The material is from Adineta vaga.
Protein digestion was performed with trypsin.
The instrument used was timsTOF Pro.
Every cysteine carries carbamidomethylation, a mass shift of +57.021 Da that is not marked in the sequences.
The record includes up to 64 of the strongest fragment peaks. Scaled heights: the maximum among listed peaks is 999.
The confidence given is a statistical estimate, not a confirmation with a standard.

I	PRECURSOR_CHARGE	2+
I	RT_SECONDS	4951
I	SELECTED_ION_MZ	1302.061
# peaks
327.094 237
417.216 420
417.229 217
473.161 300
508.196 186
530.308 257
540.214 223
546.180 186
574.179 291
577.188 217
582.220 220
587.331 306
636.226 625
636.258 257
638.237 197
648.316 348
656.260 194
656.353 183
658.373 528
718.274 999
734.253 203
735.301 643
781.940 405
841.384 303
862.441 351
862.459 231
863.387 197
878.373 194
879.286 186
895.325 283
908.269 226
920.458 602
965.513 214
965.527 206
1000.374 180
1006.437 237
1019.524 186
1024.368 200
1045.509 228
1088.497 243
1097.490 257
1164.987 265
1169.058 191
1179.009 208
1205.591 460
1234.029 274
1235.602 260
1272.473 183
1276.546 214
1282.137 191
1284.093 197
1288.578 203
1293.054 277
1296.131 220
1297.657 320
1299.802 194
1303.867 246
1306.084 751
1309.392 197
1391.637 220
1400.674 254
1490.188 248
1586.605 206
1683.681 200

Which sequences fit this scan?
* YNDNEVCETSWADVFDAGIGGQR (0.99)

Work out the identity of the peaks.
m/z 417.216: y4
m/z 473.161: int NDNE
m/z 530.308: y5
m/z 587.331: y6
m/z 636.226: b5
m/z 658.373: y7
m/z 718.274: b6-NH3
m/z 735.301: b6
m/z 895.325: b7
m/z 920.458: y9
m/z 1019.524: y10
m/z 1024.368: b8
m/z 1097.490: y20-NH3^2
m/z 1205.591: y12
m/z 1293.054: parent-H2O^2
m/z 1683.681: b14

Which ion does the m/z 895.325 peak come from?
The peak at m/z 895.325 is assigned to b7, which represents the first 7 residues (YNDNEVC), charge 1+.

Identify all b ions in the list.
b5, b6, b7, b8 and b14.

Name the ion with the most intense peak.
The peak at m/z 718.274 is b6-NH3: the first 6 residues (YNDNEV), charge 1+ after loss of ammonia.